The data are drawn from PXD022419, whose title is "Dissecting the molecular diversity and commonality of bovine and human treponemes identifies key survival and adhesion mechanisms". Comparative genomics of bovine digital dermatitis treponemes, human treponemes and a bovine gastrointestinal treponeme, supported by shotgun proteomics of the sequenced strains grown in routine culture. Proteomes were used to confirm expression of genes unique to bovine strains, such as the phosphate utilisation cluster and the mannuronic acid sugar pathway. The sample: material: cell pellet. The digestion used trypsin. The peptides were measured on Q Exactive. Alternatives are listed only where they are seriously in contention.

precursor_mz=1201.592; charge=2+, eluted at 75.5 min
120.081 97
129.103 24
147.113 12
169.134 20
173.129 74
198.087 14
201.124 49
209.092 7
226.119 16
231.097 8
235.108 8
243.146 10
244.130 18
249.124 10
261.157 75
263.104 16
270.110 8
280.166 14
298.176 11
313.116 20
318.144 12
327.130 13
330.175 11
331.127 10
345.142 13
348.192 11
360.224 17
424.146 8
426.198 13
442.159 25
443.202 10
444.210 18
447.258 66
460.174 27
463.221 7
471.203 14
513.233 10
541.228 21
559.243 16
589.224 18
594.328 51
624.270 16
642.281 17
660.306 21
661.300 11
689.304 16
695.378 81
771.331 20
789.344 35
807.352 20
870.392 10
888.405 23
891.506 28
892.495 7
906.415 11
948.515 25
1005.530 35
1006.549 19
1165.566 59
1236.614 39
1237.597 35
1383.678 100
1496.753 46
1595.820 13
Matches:
1) SLFDGGTEVIFAC[Carbamidomethyl]GGPVTFSVNK [99%]
Monoisotopic mass: 2401.1624 Da
Matched intensity: 75%
Cleavages seen: 17 of 22
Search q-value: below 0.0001
Observed mass: 2401.169 Da
Peak annotations: 120.081 [Imm-F], 129.103 [y1-H2O], 147.113 [y1], 173.129 [a2], 201.124 [b2], 231.097 [internal TE], 235.108 [internal FS], 243.146 [y2-H2O], 244.130 [y2-NH3], 249.124 [internal TF], 261.157 [y2], 263.104 [internal FD], 280.166 [internal PVT-H2O], 298.176 [internal PVT], 331.127 [internal DGGT], 345.142 [internal GGTE], 348.192 [b3], 360.224 [y3], 447.258 [y4], 463.221 [b4], 559.243 [b6-H2O], 594.328 [y5], 660.306 [b7-H2O], 695.378 [y6], 789.344 [b8-H2O], 807.352 [b8], 888.405 [b9-H2O], 891.506 [y8], 906.415 [b9], 948.515 [y9], 1005.530 [y10], 1165.566 [y11], 1236.614 [y12], 1237.597 [b12], 1383.678 [y13], 1496.753 [y14], 1595.820 [y15]